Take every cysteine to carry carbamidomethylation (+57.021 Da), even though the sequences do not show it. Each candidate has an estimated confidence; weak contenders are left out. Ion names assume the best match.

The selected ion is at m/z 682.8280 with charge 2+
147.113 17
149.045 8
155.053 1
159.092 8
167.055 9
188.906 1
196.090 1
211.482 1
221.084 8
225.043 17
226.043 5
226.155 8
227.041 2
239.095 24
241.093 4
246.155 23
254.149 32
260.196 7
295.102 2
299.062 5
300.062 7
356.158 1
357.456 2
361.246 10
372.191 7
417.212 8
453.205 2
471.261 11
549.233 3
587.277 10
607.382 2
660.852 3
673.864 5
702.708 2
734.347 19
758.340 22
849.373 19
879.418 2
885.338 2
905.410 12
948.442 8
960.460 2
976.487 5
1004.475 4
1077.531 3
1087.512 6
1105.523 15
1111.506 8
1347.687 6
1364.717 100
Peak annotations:
b(2)	254.15
y(2)	246.16
y(6)	734.35
y(7)	849.37
y(5)	587.28
b(3)	417.21
a(2)	226.16
y(9)	1111.51
y(8)	948.44
b(8)	1004.48
Ranked matches:
1. [Delta:H(2)C(2)]-LNYVDFPEDAR, 0.85
2. something else, 0.15
Calculated mass: 1363.6408 Da; Error: +0.5 ppm; Species: Caenorhabditis elegans

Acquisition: The sample was obtained from Caenorhabditis elegans. Whole-worm lysate pulldown with biotinylated modified RNA baits; TCEP reduction, iodoacetamide alkylation, Lys-C/trypsin digestion, C18 desalting; nano RP-LC (50 cm EASY-Spray C18, 4 h gradient) on Q Exactive, DDA top-15 HCD; MaxQuant, iBAQ. Conditions of this sample: material: whole worm lysate, RNA bait pulldown; time: gravid adult; medium: NGM plates with E. coli HB101. Cleaved with trypsin. The measurements were made on Q Exactive. The peak lists were processed by MaxQuant, which moves fragments of known charge to their 1+ m/z.